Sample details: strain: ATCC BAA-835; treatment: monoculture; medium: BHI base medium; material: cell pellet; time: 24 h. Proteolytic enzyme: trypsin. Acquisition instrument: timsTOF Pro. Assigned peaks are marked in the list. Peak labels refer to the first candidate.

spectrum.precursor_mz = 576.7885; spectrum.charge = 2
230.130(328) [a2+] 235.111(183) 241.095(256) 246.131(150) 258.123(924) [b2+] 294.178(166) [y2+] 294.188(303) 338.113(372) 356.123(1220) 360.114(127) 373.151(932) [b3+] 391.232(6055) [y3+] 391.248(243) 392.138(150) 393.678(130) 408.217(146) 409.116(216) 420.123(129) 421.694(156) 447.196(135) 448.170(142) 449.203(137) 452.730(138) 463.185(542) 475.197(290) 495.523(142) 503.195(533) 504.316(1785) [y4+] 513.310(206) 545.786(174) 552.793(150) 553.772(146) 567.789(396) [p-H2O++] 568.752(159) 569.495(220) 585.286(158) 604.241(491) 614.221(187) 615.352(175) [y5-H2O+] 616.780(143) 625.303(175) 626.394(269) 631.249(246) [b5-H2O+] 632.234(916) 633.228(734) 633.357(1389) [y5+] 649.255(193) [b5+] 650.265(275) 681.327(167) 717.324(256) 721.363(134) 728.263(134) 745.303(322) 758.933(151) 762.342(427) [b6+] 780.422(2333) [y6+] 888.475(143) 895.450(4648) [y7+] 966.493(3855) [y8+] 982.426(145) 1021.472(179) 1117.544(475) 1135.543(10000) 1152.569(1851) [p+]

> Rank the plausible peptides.
  WADFEIPFK | firm, 99%

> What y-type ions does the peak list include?
y2, y3, y4, y5, y6, y7 and y8.